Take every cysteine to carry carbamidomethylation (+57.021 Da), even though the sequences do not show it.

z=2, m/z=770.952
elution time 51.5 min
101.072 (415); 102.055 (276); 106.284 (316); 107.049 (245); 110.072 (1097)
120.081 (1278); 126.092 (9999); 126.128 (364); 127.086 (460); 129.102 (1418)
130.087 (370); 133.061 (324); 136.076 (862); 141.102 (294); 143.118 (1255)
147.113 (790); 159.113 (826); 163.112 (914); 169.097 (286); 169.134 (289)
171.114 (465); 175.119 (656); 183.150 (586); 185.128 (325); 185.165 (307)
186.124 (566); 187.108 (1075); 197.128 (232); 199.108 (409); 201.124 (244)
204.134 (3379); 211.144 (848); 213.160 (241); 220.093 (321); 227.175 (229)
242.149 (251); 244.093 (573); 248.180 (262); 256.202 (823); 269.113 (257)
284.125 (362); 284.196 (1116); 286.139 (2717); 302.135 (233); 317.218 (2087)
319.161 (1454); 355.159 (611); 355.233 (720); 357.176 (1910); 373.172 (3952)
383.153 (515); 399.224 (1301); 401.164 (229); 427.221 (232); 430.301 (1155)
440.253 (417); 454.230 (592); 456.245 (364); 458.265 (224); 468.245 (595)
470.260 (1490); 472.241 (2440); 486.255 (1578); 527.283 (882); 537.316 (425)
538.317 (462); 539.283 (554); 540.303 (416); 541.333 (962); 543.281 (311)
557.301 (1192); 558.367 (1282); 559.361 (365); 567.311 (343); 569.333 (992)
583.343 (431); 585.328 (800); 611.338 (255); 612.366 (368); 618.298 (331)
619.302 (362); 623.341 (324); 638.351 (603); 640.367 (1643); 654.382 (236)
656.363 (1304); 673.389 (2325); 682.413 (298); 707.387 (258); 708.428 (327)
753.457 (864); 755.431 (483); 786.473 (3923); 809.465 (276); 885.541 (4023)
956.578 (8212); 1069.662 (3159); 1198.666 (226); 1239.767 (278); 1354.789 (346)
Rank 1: VSDK(ac)LAVIDQLLGK
Est. probability: 0.99
Chemical formula: C69H121N17O22
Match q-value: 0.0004
Protein's organism: Streptomyces coelicolor
Matched peaks:
147.113 y1
204.134 y2
317.218 y3
430.301 y4
558.367 y5
673.389 y6
786.473 y7
885.541 y8
956.578 y9
1069.662 y10
1239.767 y11
1354.789 y12
187.108 b2
302.135 b3
472.241 b4
585.328 b5
656.363 b6
755.431 b7
129.102 y1-H2O
130.087 y1-NH3
186.124 y2-H2O
541.333 y5-NH3
169.097 b2-H2O
284.125 b3-H2O
454.230 b4-H2O
567.311 b5-H2O
638.351 b6-H2O
159.113 a2
171.114 internal AV
185.128 internal LA
185.165 internal VI-CO
213.160 internal VI
227.175 internal LL
242.149 internal QL
244.093 internal DQ
256.202 internal K(ac)L-CO
284.196 internal K(ac)L
286.139 internal DK(ac)
355.159 internal SDK(ac)-H2O
355.233 internal K(ac)LA
357.176 internal IDQ
373.172 internal SDK(ac)
399.224 internal DK(ac)L
456.245 internal VIDQ
470.260 internal DK(ac)LA
486.255 internal SDK(ac)L
101.072 imm. Q
126.092 imm. K(ac)-NH3
143.118 imm. K(ac)

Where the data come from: This sample is of Streptomyces coelicolor origin. Recorded for this sample: strain: M145; material: mycelium cells; medium: TSB with 50 mM glucose; time: log phase, 2 days. The enzyme used for digestion was trypsin. Fragment spectra were generated by HCD and measured on Q Exactive HF-X.